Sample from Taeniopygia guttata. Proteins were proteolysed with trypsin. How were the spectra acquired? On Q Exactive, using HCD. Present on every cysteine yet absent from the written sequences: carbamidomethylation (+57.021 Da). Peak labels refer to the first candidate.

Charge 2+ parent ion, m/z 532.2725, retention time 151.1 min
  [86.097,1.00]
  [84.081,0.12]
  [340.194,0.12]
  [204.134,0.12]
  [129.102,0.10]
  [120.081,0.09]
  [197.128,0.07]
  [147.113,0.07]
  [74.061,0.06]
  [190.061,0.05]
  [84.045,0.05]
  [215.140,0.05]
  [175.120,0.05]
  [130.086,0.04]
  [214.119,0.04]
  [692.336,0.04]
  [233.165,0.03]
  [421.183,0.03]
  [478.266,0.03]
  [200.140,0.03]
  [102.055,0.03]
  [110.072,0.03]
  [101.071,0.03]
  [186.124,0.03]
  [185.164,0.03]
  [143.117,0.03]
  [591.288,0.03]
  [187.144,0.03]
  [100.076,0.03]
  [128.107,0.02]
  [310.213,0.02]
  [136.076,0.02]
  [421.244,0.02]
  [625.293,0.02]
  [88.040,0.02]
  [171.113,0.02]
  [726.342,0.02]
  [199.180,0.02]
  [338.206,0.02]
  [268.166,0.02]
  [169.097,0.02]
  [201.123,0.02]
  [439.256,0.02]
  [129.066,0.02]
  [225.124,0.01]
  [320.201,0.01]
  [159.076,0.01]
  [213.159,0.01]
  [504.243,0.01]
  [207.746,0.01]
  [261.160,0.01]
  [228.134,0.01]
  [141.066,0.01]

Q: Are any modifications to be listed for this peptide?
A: No, there is none to report.

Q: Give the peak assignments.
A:
147.113,y1
204.134,y2
261.160,y3
625.293,y6
213.159,b2
310.213,b3
439.256,b4
129.102,y1-H2O
130.086,y1-NH3
186.124,y2-H2O
421.244,b4-H2O
185.164,a2
84.045,imm. E-H2O
84.081,imm. K-NH3
86.097,imm. L/I
102.055,imm. E
136.076,imm. Y

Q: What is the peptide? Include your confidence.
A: VIPESNYGGK (very strong, 98%)

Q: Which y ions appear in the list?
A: y1, y2, y3 and y6.

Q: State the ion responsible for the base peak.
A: The annotation at m/z 86.097 is imm. L/I, which stands for the immonium ion of leucine or isoleucine.